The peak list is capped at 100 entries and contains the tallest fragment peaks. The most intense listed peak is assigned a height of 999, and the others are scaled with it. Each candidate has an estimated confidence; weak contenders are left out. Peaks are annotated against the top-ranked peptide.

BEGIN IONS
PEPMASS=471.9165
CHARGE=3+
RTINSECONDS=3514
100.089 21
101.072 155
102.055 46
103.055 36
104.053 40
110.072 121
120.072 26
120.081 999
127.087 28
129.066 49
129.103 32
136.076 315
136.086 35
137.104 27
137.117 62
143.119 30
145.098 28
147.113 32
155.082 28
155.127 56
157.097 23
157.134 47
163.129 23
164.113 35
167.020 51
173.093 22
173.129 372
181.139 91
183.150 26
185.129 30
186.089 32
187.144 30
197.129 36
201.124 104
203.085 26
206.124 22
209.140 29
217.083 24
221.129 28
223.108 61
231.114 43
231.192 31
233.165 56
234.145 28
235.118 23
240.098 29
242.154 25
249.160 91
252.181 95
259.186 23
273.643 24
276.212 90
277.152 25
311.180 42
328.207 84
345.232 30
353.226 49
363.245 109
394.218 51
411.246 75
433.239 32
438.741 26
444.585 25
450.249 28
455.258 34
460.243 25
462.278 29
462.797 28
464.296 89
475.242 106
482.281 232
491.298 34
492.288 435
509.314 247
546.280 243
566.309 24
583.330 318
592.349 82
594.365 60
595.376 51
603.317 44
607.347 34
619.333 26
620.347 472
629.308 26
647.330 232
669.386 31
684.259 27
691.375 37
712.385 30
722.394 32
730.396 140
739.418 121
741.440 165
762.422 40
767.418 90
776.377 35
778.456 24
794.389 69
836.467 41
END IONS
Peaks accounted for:
| m/z | ion |
|---|---|
| 181.139 | y(1) +R(+6.02) |
| 328.207 | y(2) +F |
| 475.242 | y(3) +M(+15.99) |
| 546.280 | y(4) +A |
| 273.643 | y(4)^2 |
| 647.330 | y(5) +T |
| 794.389 | y(6) +F |
| 276.212 | b(2) +R(+6.02)I |
| 363.245 | b(3) +S |
| 492.288 | b(4) +E |
| 620.347 | b(5) +Q |
| 767.418 | b(6) +F |
| 163.129 | y(1)-H2O |
| 164.113 | y(1)-NH3 |
| 311.180 | y(2)-NH3 |
| 411.246 | y(3)-CH4SO |
| 482.281 | y(4)-CH4SO |
| 583.330 | y(5)-CH4SO |
| 730.396 | y(6)-CH4SO |
| 776.377 | y(6)-H2O |
| 259.186 | b(2)-NH3 |
| 345.232 | b(3)-H2O |
| 603.317 | b(5)-NH3 |
| 464.296 | a(4) |
| 592.349 | a(5) |
| 739.418 | a(6) |
| 145.098 | internal TA-CO |
| 155.082 | internal TA-H2O |
| 173.093 | internal TA |
| 173.129 | internal IS-CO |
| 201.124 | internal IS |
| 217.083 | internal SE |
| 101.072 | imm(Q) |
| 102.055 | imm(E) |
| 104.053 | imm(M) |
| 120.081 | imm(F) |
Possible sequences: {"R(+6.02)ISEQFTAM(+15.99)FR(+6.02)": 0.99}
Formula: C49[13C]12H96N18O18S
Calculated mass: 1412.7273 Da
Precursor mass error: +0.2 ppm
Bonds covered: 9 of 10
Observed mass: 1412.728 Da
Residues the ladder does not order: R1-I2

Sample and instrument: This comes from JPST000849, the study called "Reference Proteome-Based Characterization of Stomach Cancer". The biological source of the sample is Homo sapiens. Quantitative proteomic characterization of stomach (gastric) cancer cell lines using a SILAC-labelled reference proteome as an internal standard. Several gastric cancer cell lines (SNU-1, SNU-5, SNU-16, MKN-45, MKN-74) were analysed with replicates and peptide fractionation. Recorded for this sample: strain: SNU-1; material: cells; health: stomach cancer; fraction: fraction 7. The peptides result from digestion with trypsin. Spectra from Q Exactive, fragmentation method HCD.